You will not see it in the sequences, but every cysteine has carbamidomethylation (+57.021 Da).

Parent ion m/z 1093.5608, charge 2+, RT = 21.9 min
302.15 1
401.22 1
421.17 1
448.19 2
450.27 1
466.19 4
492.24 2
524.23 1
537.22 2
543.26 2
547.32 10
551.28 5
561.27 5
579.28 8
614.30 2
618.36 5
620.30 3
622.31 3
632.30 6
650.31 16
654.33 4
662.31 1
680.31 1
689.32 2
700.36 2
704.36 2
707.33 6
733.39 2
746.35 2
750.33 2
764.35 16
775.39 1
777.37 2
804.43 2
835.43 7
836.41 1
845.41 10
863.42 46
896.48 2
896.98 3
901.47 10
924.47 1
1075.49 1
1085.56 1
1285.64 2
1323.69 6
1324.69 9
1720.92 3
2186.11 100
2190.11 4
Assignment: SGSYALAGGVPDPLPADAPGFVK (0.99)
Formula: C100H152N24O31
Protein: Peptidase S15 (Amuc_1801, B2UN08)
Protein positions: 229-251
Protein's organism: Akkermansia muciniphila
Assigned peaks:
302.15  internal PGF
401.22  internal PGFV
448.19  b5-H2O
450.27  y4
466.19  b5
547.32  y5
551.28  a6
561.27  b6-H2O
579.28  b6
618.36  y6
622.31  a7
632.30  b7-H2O
650.31  b7
689.32  b8-H2O
707.33  b8
733.39  y7
746.35  b9-H2O
764.35  b9
804.43  y8
835.43  a10
845.41  b10-H2O
863.42  b10
896.48  y19++
896.98  y19++ isotope
901.47  y9
1075.49  b12
1285.64  b14
1323.69  y13
1720.92  y18
2186.11  precursor

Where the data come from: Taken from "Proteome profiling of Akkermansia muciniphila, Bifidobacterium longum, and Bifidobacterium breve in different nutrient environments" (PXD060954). Organism of origin: Akkermansia muciniphila ATCC BAA-835. Sample details: strain: ATCC BAA-835; treatment: monoculture; medium: BHI base medium; material: cell pellet; time: 24 h. The proteins were cleaved with trypsin. What were the spectra measured on? timsTOF Pro.